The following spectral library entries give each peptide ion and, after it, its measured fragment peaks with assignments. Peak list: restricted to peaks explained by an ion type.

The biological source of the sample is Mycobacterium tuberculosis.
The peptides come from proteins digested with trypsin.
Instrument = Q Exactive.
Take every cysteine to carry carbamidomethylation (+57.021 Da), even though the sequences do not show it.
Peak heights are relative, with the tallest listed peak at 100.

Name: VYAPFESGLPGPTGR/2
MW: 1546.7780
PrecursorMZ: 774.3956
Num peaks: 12
175.119 61 y1
235.144 36 a2
245.129 28 b2-H2O
263.139 52 b2
313.149 33 GPTG internal
374.169 24 PFE internal
584.311 100 y6
754.413 19 y8
841.461 35 y9
1117.558 23 y11
1214.621 47 y12
1285.671 14 y13
How sure: almost certain, 99%